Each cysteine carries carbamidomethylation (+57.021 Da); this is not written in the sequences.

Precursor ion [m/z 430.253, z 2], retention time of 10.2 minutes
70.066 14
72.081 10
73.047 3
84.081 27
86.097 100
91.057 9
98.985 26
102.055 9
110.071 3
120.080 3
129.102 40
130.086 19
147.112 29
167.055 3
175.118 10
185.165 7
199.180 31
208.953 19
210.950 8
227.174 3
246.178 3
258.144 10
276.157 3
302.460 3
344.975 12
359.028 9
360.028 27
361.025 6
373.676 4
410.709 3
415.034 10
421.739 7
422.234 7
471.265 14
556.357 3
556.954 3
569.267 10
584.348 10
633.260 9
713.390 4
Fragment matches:
- 147.112: y1 +K
- 276.157: y2 +E
- 471.265: b4
- 584.348: b5 +L
- 713.390: b6 +E
- 129.102: y1-H2O
- 130.086: y1-NH3
- 258.144: y2-H2O
- 556.357: a5
- 421.739: precursor-NH3 2+
- 84.081: immonium K-NH3
- 86.097: immonium L/I
- 102.055: immonium E
Sequence: KGRELEK [70%]; GRGSLLEK [5%]

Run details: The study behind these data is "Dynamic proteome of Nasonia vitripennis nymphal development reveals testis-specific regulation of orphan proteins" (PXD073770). Biological source: Nasonia vitripennis. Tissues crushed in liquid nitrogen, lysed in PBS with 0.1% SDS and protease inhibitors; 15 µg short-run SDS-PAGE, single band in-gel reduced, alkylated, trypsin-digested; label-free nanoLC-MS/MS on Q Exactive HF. Protein digestion was performed with trypsin. Instrument of acquisition: Q Exactive HF.